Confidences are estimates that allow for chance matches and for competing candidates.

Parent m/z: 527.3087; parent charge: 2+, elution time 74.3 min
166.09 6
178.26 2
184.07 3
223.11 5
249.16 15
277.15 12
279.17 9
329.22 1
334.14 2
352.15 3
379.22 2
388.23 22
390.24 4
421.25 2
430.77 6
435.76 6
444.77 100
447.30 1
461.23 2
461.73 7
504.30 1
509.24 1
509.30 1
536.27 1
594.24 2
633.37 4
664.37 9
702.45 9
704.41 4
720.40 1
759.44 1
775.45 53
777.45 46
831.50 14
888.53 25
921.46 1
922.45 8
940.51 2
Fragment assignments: b8++ (444.77); b7 (775.45); b8 (888.53); b7++ (388.23); int. YL-CO (249.16); int. YL (277.15); y2 (279.17); b8-H2O++ (435.76); y1 (166.09); b5 (633.37); b6 (704.41); y4 (421.25); b7-H2O++ (379.22)
Top hit: RYLTVAAIF
How sure: 99%
Not ruled out: none
Mods: none | Formula: C51H80N12O12 | Calculated monoisotopic mass: 1052.6019 Da | Error: +0.9 ppm | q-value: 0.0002 | Neutral mass: 1052.603 Da

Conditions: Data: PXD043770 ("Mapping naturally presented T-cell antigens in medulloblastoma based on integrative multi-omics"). In terms of species, the sample is from Homo sapiens. Sample details: material: brain tumor tissue; clinical group: medulloblastoma; extract: HLA class I immunoprecipitation (W6/32). Digestion: none; peptides measured without protease treatment. Acquired on Orbitrap Fusion Lumos with CID.